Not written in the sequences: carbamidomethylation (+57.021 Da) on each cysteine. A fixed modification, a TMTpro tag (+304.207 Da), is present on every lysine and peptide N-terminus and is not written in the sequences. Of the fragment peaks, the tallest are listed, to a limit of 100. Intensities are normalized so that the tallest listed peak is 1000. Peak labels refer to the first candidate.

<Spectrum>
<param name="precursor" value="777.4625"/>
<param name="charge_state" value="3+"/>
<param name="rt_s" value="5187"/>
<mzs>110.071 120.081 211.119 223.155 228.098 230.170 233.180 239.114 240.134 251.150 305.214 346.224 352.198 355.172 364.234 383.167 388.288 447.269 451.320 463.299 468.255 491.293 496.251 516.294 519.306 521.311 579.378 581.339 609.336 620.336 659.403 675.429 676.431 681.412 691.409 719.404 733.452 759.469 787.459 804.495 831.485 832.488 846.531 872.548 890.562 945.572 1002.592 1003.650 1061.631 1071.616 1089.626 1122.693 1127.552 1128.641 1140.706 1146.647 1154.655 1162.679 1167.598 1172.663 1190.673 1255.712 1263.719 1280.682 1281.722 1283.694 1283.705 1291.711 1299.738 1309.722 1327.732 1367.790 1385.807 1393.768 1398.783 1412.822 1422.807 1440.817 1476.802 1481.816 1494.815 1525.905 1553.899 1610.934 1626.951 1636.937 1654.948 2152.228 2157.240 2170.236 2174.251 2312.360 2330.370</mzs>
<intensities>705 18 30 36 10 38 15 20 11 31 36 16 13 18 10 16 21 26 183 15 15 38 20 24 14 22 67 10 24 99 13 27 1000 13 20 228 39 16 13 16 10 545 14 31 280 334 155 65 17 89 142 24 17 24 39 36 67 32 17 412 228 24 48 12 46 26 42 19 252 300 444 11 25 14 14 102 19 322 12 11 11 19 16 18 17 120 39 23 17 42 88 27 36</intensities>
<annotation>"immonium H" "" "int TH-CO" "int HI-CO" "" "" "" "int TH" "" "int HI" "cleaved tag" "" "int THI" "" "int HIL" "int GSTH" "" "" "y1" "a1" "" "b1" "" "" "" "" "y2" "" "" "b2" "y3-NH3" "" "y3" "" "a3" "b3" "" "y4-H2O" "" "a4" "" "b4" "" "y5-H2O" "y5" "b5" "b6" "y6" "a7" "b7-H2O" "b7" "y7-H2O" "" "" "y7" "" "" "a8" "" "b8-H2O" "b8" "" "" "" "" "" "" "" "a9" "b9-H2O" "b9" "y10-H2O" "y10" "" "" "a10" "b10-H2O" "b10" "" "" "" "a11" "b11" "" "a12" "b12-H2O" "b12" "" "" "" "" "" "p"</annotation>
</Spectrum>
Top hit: WEVLIGSTHILTPQK 0.99
Calculated mass: 2329.3655 Da
Error: +0.1 ppm
Explained intensity: 86%
Backbone bonds with an ion: 14 of 14
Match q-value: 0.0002
From protein: Syntaxin-binding protein 1 (Stxbp1, P61765)
Residues: 563-577
Neutral mass: 2329.366 Da
Order taken from the database: none

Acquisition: Sample organism: Rattus norvegicus. Conditions of this sample: material: hippocampus; time: young adult (8 weeks old at start); tmt mix: ethanol gavage and water gavage rats; fraction: 22. Proteins were cut into peptides with trypsin. These spectra were measured on Q Exactive HF.